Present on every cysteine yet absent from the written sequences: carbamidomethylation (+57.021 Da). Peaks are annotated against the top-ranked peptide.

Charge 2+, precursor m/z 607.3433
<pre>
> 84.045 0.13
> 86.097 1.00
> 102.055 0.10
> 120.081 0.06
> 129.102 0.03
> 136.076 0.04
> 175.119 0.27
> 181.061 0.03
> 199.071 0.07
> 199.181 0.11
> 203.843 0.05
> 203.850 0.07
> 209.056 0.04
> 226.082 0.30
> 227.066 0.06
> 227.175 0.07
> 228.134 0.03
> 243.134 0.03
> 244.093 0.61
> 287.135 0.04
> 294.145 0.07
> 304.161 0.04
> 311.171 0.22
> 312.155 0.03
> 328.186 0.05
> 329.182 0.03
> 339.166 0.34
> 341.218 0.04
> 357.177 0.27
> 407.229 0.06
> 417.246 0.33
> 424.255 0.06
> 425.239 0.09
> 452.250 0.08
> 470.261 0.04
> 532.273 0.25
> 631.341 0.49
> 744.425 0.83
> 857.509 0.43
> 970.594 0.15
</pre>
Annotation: 175.119 [y1 +R], 304.161 [y2 +E], 417.246 [y3 +L], 532.273 [y4 +D], 631.341 [y5 +V], 744.425 [y6 +L], 857.509 [y7 +L], 970.594 [y8 +L], 244.093 [b2 +EN], 357.177 [b3 +L], 470.261 [b4 +L], 287.135 [y2-17], 226.082 [b2-18], 227.066 [b2-17], 339.166 [b3-18], 452.250 [b4-18], 102.055 [a1], 329.182 [a3], 199.181 [internal LL-28], 227.175 [internal LL], 228.134 [internal NL], 243.134 [internal LE], 328.186 [internal LVD], 341.218 [internal NLL], 84.045 [imm E-18], 86.097 [imm L/I]
Candidate peptides: {"ENLLLVDLER": 0.99}
Modified residues: none
Calculated monoisotopic mass: 1212.6714 Da
Explained intensity: 87%
Precursor neutral mass: 1212.672 Da

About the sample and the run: Cleaved with trypsin. Acquired on Q Exactive.